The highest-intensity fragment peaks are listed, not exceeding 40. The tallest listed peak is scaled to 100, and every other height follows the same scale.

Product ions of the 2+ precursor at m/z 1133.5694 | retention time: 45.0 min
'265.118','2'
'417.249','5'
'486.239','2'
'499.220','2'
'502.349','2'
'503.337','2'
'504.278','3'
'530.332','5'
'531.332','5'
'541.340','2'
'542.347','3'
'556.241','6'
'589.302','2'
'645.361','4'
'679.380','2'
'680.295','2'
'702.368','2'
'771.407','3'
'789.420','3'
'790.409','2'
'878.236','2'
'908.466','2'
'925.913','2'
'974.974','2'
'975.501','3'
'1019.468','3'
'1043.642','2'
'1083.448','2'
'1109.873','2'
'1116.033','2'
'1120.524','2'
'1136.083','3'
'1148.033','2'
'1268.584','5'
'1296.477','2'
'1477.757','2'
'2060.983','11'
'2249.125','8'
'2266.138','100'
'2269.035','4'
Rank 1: FGIVLN(deam)GSPLFTGGAGSGESEIR, 90%
Modified residues: deamidation on N6
Monoisotopic mass: 2265.1277 Da
Mass error: -1.5 ppm
Observed mass: 2265.124 Da
Assigned peaks:
- 504.278: y(4)
- 1019.468: y(11)
- 1120.524: y(12)
- 1477.757: y(15)
- 974.974: y(20)++
- 417.249: b(4)
- 530.332: b(5)
- 645.361: b(6)
- 789.420: b(8)
- 771.407: b(8)-H2O
- 2266.138: parent

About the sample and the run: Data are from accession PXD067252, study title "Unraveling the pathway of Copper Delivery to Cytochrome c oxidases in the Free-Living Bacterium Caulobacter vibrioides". organism=Caulobacter vibrioides NA1000. The sample: strain: NA1000; material: whole cells. The protease used was trypsin. Tandem mass spectra were obtained on timsTOF Pro.